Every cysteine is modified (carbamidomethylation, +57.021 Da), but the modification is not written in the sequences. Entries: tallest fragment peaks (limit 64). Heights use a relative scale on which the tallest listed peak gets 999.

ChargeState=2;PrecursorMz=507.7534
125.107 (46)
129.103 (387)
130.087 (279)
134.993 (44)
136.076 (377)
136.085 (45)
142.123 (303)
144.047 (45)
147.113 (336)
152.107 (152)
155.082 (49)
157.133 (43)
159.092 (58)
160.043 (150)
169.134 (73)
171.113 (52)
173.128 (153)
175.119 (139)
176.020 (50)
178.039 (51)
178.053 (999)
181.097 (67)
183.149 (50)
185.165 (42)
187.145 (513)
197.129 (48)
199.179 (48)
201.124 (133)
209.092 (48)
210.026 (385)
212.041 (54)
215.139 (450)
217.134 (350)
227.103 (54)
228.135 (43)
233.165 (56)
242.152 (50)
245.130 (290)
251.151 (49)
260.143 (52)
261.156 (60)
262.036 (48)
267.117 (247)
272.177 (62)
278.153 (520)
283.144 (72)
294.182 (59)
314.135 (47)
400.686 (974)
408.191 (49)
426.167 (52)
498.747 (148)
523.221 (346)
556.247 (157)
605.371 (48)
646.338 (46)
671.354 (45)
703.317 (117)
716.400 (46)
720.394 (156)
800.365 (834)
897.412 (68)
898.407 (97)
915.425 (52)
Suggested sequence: LTPFYDMK (0.98)
Modified residues: none
Molecular formula: C48H71N9O13S
Error: +3.0 ppm
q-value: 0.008
Source protein: Acetylornithine deacetylase (argE, P54638)
Protein positions: 299-306
Organism: Dictyostelium discoideum
Observed mass: 1013.492 Da
Residues whose order the peaks leave open: L1-T2, Y5-D6
Assignments: y1-H2O (129.10), y1-NH3 (130.09), immonium Y (136.08), y1 (147.11), a2 (187.15), b2-H2O (197.13), b2 (215.14), PF-CO internal (217.13), PF internal (245.13), y2-H2O (260.14), y2 (278.15), b3-H2O (294.18), y6++ (400.69), PFY internal (408.19), FYD internal (426.17), precursor-H2O++ (498.75), PFYD internal (523.22), y4 (556.25), y5 (703.32), y6 (800.37)

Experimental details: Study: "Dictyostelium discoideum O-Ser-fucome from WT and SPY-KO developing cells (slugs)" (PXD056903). The sample under study is from Dictyostelium discoideum. Sample details: strain: AX3; genotype: wild type; treatment: immunoprecipitation with anti-O-Ser-fucose antibody; extract: anti-FOS immunoprecipitate. The digest was prepared with trypsin. Fragmentation: HCD; instrument: Q Exactive Plus.